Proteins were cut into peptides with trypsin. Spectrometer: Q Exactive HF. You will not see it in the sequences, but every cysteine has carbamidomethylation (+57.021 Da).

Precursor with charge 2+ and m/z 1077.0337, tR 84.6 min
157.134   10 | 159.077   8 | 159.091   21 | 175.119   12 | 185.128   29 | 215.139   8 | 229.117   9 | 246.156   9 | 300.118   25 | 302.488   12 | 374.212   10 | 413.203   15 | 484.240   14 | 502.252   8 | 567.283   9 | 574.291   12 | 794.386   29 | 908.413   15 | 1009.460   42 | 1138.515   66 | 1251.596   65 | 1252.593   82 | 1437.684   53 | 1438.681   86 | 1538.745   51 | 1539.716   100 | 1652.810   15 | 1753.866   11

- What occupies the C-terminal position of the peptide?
  The residue is arginine (R).

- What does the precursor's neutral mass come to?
  2152.053 Da; that is (m/z − 1.00728) times 2.

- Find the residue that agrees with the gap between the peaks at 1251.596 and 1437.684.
  With a residue mass of 186.079, tryptophan (W) matches the gap of 186.088.

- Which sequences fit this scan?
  {"LASETLTWLETNGYAEQAR": "99%"}

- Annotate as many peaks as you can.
  1438.681	y(12) isotope
1252.593	y(11) isotope
1138.515	y(10)
1251.596	y(11)
1437.684	y(12)
1538.745	y(13)
1009.460	y(9)
185.128	b(2)
794.386	y(7)
159.091	W immonium
908.413	y(8)
484.240	b(5)-H2O
574.291	y(5)
175.119	y(1)
157.134	a(2)
374.212	y(3)
246.156	y(2)
215.139	internal TL
502.252	b(5)
159.077	internal AS

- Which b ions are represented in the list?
  b2 and b5.

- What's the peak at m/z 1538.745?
  m/z 1538.745 is y(13): the last 13 residues (TWLETNGYAEQAR), charge 1+.